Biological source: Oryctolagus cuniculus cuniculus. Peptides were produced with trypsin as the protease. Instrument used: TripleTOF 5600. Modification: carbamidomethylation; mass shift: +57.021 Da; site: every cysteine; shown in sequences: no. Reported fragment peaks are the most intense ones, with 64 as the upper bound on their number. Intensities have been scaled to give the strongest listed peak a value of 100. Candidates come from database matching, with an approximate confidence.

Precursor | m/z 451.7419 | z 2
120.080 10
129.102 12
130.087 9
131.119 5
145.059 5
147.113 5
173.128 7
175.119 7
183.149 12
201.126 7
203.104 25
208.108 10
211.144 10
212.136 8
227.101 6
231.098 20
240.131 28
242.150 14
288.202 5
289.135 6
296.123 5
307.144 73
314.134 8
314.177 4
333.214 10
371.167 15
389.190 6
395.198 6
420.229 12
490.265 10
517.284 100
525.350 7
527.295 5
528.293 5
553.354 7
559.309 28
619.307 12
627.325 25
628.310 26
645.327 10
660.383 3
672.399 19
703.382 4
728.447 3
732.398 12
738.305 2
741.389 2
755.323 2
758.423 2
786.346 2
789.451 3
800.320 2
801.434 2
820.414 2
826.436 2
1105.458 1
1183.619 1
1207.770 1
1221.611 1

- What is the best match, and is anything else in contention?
  * GSLQPLCK	0.99

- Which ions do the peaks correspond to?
  y4 (517.284), y2 (307.144), b3-18 (240.131), y5-17 (628.310), internal LQ (242.150), y3 (420.229), internal PL-28 (183.149), y1-18 (129.102), internal PL (211.144), y5 (645.327), y1-17 (130.087), y2-18 (289.135), b2 (145.059), y1 (147.113), y6-17 (741.389), y6 (758.423)

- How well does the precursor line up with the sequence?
  Theoretical m/z = 451.7418, thus error = +0.1 ppm.